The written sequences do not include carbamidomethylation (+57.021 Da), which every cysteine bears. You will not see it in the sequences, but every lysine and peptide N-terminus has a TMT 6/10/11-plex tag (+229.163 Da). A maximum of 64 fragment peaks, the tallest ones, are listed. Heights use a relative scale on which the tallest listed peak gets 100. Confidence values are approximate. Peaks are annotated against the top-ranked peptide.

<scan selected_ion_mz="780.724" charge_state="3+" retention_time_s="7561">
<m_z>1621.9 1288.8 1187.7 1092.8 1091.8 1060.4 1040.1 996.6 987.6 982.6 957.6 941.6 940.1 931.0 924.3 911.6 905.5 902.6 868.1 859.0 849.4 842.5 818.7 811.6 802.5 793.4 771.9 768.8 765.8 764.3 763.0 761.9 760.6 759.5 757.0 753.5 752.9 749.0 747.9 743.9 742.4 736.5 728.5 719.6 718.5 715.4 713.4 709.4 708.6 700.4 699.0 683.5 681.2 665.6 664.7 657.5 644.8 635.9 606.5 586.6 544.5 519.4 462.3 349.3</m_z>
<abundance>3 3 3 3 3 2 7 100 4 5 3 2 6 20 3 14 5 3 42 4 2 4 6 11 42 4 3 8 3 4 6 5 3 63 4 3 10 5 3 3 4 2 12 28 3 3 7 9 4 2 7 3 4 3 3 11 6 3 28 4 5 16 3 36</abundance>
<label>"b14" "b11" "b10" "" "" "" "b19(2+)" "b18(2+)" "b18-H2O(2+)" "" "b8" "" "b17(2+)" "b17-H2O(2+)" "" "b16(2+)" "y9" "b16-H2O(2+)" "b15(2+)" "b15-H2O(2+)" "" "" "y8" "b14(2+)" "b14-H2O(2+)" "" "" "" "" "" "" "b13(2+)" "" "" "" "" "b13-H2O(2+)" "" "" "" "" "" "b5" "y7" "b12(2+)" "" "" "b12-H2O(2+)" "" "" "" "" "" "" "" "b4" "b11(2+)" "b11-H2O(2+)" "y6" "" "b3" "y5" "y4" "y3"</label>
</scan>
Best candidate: NSLLAGGDDDTM[Oxidation]SVISGISSR (high)
Modified residues: oxidation on M12
Theoretical neutral mass: 2339.1478 Da
Stretches of unproven order: N1-L3, G6-D8, S20-R21

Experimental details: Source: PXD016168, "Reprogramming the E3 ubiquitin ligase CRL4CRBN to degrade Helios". Species: Homo sapiens. The proteins underwent trypsin digestion. The spectra come from Orbitrap Fusion Lumos, and fragmentation was by CID. Fragment masses are of low resolution, good to about 0.5 m/z.